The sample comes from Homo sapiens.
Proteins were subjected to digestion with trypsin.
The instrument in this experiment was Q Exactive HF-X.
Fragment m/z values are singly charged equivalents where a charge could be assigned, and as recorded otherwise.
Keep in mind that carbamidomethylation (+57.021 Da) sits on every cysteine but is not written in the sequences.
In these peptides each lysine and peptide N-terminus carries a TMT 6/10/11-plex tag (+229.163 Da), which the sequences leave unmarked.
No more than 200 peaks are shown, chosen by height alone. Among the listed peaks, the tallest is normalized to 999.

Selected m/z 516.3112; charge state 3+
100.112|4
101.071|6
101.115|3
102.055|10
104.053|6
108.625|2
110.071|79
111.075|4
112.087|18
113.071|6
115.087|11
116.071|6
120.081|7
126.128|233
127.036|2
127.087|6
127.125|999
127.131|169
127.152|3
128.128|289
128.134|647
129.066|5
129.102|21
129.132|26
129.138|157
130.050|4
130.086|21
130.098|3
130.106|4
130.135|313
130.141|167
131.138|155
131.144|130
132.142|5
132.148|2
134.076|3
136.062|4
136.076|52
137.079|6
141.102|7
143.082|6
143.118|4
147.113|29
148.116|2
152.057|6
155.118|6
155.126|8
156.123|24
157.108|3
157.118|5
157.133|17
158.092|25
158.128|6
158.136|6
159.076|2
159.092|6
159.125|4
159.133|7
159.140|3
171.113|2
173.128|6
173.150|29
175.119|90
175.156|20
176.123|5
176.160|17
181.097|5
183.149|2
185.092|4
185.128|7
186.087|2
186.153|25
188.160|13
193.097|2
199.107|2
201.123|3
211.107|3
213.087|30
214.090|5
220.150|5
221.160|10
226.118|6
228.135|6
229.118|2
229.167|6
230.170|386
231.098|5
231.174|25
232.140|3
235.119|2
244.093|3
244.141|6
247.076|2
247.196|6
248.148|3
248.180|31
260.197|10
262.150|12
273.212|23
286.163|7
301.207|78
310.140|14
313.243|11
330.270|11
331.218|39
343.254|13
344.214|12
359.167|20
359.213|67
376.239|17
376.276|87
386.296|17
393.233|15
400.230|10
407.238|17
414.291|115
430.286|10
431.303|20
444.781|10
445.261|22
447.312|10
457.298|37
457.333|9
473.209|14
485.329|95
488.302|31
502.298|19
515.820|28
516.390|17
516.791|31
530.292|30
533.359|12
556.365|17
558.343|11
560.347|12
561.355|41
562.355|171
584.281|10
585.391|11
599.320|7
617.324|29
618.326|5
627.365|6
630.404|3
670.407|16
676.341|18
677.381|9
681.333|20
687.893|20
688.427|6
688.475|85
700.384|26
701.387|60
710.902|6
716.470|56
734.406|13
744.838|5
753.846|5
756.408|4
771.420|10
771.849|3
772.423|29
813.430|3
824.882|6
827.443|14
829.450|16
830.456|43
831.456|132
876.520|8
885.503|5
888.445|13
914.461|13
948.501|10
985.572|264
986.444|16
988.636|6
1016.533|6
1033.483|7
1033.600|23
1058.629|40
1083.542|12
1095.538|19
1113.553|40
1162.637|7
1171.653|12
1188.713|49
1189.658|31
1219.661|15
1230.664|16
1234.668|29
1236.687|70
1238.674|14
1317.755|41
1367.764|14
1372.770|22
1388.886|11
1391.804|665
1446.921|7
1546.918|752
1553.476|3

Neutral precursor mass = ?
Neutral mass: 1545.912 Da; formula: (m/z − 1.00728) × 3.

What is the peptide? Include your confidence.
1) EKPGDWK	99%

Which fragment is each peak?
102.055 imm(E)
126.128 reporter
127.125 reporter
127.131 reporter
128.128 reporter
128.134 reporter
129.132 reporter
129.138 reporter
130.135 reporter
130.141 reporter
131.138 reporter
131.144 reporter
132.142 reporter iso1
132.148 reporter iso1
159.092 imm(W)
230.170 whole tag
231.174 whole tag iso1
331.218 a1
359.213 b1
376.276 y1
562.355 y2
627.365 KPGD internal
677.381 y3
688.475 a2
716.470 b2
734.406 y4
831.456 y5
985.572 b5
1171.653 b6
1188.713 y6
1546.918 precursor